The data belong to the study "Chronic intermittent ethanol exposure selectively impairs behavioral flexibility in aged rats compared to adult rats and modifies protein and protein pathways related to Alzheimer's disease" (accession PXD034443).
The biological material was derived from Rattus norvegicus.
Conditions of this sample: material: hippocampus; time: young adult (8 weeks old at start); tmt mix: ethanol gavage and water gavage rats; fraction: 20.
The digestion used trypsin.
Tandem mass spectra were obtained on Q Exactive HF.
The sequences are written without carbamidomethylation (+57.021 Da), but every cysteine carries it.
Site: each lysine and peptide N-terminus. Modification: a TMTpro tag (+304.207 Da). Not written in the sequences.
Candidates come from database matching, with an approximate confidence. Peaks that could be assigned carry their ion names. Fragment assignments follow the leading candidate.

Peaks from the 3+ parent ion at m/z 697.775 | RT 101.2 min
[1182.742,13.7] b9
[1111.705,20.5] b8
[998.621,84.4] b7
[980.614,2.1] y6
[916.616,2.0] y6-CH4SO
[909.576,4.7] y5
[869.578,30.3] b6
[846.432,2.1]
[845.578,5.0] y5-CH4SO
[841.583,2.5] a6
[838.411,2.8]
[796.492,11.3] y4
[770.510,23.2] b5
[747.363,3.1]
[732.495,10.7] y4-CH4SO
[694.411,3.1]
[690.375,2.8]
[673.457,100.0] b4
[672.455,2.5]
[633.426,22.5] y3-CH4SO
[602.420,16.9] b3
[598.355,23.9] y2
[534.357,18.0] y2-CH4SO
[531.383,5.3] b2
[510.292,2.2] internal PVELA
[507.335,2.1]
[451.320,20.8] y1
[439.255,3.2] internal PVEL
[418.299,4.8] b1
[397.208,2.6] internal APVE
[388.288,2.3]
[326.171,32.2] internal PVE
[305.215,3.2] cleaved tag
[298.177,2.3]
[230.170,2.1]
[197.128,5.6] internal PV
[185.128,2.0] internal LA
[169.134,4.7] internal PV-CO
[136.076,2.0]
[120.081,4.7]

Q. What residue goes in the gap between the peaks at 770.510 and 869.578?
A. Difference 99.068, in line with valine (V) (residue mass 99.068).

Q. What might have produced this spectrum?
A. ILAAPVELALVVM(+15.99)K
Estimated confidence: near certain, 99%

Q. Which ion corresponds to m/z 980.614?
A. That's y6 at m/z 980.614, in other words the last 6 residues (ALVVMK), charge 1+.

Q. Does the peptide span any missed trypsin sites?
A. None.